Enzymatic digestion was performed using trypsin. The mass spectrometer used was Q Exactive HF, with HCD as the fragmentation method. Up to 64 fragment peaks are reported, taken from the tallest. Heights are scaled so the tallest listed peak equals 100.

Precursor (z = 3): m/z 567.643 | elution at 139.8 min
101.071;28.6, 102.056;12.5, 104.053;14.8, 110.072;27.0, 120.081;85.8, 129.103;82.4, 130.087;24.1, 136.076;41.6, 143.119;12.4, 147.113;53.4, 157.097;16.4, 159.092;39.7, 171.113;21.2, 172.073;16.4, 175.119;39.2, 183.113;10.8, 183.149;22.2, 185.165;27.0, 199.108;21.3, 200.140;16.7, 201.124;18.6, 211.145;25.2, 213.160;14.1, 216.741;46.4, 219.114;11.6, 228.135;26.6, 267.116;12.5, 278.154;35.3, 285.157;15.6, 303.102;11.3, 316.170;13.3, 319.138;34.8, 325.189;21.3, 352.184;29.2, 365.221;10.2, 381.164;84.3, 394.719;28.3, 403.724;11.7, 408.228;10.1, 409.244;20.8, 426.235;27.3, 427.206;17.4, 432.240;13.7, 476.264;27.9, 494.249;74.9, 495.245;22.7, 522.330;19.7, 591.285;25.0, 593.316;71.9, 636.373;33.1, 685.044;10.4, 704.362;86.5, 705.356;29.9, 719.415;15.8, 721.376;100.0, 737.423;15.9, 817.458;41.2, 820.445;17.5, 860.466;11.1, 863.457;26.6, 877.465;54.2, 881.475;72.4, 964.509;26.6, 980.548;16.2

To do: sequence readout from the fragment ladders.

The precursor ion at m/z 567.643 carries charge 3+, so its neutral mass is 1699.907 Da.

Series: y; read from: C-terminus; start: water plus a proton (19.018):
y1 147.113: +128.095 = K
y2 278.154: +131.041 = M
y3 381.164: +103.010 = C
y4 494.249: +113.085 = L/I
y5 593.316: +99.067 = V
y6 721.376: +128.060 = Q
y7 820.445: +99.069 = V
y8 877.465: +57.020 = G
Subtract the last y ion from the whole peptide (MH+): 823.45 = a gap, not read here

b series, reading in from the N-terminus, initial value a proton (1.007):
b2 211.145: +210.138 = a mass that would fit L/I + P
b4 409.244: +198.099 = a mass that would fit P + T
b5 522.330: +113.086 = L/I
b6 636.373: +114.043 = N
b7 737.423: +101.050 = T
b9 881.475: +144.052 = a mass that would fit G + S
b10 980.548: +99.073 = V

Joining the ladders at b 737.423 and y 877.465: 87.03 = S

Partial sequence: <210.138><198.099>LNTSGVQVLCMK. L stands for leucine or isoleucine, which have the same mass.

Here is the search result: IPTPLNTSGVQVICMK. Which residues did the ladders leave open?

IP accounts for the 210.138 gap (calc. 210.137).
TP accounts for the 198.099 gap (calc. 198.100).
Calculated mass 1699.900 Da; observed 1699.907 Da.

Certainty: confident
Assigned peaks: 101.071 immonium Q, 104.053 immonium M, 129.103 y1-H2O, 130.087 y1-NH3, 147.113 y1, 157.097 internal GV, 171.113 internal PT-CO, 183.149 a2, 185.165 internal VI-CO, 199.108 internal PT, 200.140 internal LN-CO, 211.145 b2, 213.160 internal VI, 228.135 internal LN, 278.154 y2, 285.157 internal GVQ, 316.170 internal VIC, 325.189 internal PLN, 381.164 y3, 409.244 b4, 426.235 internal TPLN, 494.249 y4, 522.330 b5, 593.316 y5, 636.373 b6, 719.415 b7-H2O, 721.376 y6, 737.423 b7, 820.445 y7, 863.457 b9-H2O, 877.465 y8, 881.475 b9, 980.548 b10